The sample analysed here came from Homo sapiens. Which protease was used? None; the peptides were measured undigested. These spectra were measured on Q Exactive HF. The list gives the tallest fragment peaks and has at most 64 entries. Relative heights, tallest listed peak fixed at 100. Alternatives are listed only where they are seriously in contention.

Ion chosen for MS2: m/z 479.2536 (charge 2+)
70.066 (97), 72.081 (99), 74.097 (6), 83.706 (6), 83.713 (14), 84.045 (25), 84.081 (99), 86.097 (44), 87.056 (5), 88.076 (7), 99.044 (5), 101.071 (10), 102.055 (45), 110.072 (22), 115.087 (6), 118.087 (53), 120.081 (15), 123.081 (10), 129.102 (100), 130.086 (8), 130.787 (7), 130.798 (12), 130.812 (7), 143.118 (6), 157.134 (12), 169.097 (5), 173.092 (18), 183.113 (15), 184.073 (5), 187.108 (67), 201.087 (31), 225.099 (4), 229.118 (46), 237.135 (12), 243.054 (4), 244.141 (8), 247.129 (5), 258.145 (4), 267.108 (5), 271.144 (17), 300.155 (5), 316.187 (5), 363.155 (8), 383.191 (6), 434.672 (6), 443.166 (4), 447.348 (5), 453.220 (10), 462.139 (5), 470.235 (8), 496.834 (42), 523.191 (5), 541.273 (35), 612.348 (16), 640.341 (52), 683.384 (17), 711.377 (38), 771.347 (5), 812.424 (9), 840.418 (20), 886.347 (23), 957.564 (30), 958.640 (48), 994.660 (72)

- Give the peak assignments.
  y1 +V at 118.09, y2 +E at 247.13, b2 +SR at 244.14, b4 +PE at 470.24, b5 +A at 541.27, b5 2+ at 271.14, b6 +V at 640.34, b7 +A at 711.38, b8 +E at 840.42, y2-H2O at 229.12, y3-H2O at 300.16, a6 at 612.35, a7 at 683.38, a8 at 812.42, imm P at 70.07, imm V at 72.08, imm E-H2O at 84.05, imm E at 102.06

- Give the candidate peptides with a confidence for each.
    SRPEAVAEV - confident

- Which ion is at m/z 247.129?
  The peak at m/z 247.129 comes from y2, that is, the last 2 residues (EV), charge 1+.